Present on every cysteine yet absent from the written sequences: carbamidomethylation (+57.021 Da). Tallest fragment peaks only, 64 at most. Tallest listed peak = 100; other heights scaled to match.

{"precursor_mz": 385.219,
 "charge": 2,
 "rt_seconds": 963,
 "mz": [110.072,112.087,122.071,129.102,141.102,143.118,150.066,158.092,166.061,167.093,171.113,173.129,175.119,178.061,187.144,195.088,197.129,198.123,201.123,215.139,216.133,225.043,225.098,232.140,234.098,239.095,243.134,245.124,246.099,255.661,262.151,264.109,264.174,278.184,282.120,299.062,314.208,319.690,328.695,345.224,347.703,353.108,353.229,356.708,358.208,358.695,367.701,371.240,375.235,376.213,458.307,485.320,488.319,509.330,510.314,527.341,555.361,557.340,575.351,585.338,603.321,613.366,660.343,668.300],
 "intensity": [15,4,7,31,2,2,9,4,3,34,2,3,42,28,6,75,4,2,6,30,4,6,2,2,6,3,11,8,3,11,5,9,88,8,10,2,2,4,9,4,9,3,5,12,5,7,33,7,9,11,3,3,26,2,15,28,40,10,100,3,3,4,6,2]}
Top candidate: GHSLLSR (secure, 99%)
Monoisotopic mass: 768.4242 Da | Bond coverage: 6 of 6 | From protein: Glutaredoxin-related protein (A0A0F7SM71) | Residues whose order the peaks leave open: none
Peaks accounted for: imm(H) 110.072, imm(R-17) 112.087, y1-17 158.092, a2 167.093, internal-SL-28 173.129, y1 175.119, b2 195.088, internal-SL 201.123, internal-HS 225.098, y2-17 245.124, y2 262.151, b3-18 264.109, b3 282.120, internal-SLL 314.208, y6-18^2 347.703, y6^2 356.708, y3-17 358.208, y3 375.235, parent-18^2 376.213, y4 488.319, y5-18 557.340, y5 575.351

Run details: The biological source of the sample is Phaffia rhodozyma. Sample conditions: strain: CBS 6938; material: cells; time: 12 h culture; extract: K-ε-GG ubiquitin remnant peptide enrichment. For digestion, trypsin was used. The instrument in this experiment was Q Exactive HF-X; ions were fragmented by HCD.